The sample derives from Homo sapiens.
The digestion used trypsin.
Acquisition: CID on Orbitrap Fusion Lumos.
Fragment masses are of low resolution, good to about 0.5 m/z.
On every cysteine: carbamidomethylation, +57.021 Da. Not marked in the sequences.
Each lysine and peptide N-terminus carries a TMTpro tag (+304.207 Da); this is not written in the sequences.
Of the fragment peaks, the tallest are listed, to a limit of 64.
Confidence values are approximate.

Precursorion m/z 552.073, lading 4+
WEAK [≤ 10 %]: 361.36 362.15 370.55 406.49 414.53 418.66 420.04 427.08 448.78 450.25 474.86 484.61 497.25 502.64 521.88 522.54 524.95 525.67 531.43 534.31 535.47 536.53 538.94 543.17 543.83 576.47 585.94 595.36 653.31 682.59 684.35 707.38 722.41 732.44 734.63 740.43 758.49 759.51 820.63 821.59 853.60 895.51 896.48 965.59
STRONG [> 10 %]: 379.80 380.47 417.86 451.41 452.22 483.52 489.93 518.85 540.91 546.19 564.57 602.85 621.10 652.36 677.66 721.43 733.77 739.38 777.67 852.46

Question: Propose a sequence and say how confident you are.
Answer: TFVSLLICEHHLK, 99%

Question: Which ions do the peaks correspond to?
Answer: 414.53 (y7+++) | 451.41 (y1+) | 483.52 (b6++) | 489.93 (y9+++) | 518.85 (y10+++) | 564.57 (y6++ or y2+) | 621.10 (y7++) | 652.36 (b3+) | 653.31 (b3+ isotope) | 677.66 (y8++) | 721.43 (b4-H2O+) | 722.41 (b4-H2O+ isotope) | 733.77 (y9++) | 739.38 (b4+) | 740.43 (b4+ isotope) | 777.67 (y10++) | 852.46 (b5+) | 853.60 (b5+ isotope) | 965.59 (b6+)

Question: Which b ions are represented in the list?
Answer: b3, b4, b5 and b6.

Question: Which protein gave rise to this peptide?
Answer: Antiviral innate immune response receptor RIG-I (RIGI, O95786), residues 271 to 283.

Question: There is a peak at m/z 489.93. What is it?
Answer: Ion y9+++ is the peak at m/z 489.93: the last 9 residues (LLICEHHLK), charge 3+.

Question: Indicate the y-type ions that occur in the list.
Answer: y1, y7, y8, y9 and y10.